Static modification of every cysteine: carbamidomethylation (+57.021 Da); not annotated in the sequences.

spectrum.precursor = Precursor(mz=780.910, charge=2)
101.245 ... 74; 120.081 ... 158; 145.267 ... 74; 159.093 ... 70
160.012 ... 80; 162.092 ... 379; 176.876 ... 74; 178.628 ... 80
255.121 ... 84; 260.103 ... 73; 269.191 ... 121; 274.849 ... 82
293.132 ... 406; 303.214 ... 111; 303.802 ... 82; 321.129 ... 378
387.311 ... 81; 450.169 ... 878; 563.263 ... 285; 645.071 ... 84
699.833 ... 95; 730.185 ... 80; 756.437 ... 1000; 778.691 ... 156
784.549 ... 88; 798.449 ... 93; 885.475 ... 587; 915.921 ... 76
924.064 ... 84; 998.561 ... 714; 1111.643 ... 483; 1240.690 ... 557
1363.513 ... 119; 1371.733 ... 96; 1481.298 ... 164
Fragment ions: y6 756.437, b3 450.169, y8 998.561, y7 885.475, y10 1240.690, y9 1111.643, a2 293.132, a1 162.092, b2 321.129, F immonium 120.081, y2 303.214, y11 1371.733
Suggested sequence: [Acetyl]-FMELLEPLNERK
ID confidence: 99%
Mods: acetylation on the N-terminus; Protein match: Spectrin beta chain, non-erythrocytic 1 (SPTBN1, Q01082); Location: 1467-1478; Organism: Homo sapiens; Neutral mass: 1559.805 Da; Order not shown by the fragments: P7-E10, R11-K12

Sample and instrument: Sample: Homo sapiens. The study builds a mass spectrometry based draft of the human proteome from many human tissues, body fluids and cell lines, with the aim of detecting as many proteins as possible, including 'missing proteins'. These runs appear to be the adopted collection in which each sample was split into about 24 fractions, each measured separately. Enzyme: trypsin. The method of fragmentation was HCD.